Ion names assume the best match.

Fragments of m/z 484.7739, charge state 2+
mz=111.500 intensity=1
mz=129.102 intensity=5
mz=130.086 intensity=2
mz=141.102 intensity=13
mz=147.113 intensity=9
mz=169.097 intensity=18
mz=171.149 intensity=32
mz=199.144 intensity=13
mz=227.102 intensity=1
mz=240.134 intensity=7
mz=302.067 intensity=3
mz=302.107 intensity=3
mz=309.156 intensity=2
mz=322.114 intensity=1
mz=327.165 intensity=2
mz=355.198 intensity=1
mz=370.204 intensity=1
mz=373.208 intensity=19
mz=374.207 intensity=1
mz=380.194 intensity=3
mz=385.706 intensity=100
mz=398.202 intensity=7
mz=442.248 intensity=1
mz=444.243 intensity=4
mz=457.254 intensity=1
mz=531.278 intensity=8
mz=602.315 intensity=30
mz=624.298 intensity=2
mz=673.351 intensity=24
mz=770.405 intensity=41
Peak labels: 147.113 y1 +K, 373.208 y3 +PE, 444.243 y4 +A, 531.278 y5 +S, 602.315 y6 +A, 673.351 y7 +A, 770.405 y8 +P, 385.706 y8++, 199.144 b2 +VV, 129.102 y1-H2O, 130.086 y1-NH3, 355.198 y3-H2O, 171.149 a2, 141.102 internal PA-CO, 169.097 internal PA, 227.102 internal PE, 240.134 internal PAA, 327.165 internal PAAS, 398.202 internal PAASA
Putative peptide: VVPAASAPEK
Match confidence: confident, 99%
Modifications: none | Elemental formula: C43H73N11O14 | Calculated mass: 967.5338 Da | Explained intensity: 94% | Backbone bonds with an ion: 7 of 9 | Stretches of unproven order: P8-E9

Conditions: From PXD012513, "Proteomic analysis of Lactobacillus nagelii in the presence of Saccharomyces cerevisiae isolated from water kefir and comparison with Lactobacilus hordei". Recorded for this sample: organism: Liquorilactobacillus hordei; strain: TMW 1.1822; material: whole culture cells; treatment: none (single culture); time: 10 hour; medium: water kefir medium. The digestion used trypsin. The instrument was Q Exactive HF, and the fragmentation method was HCD.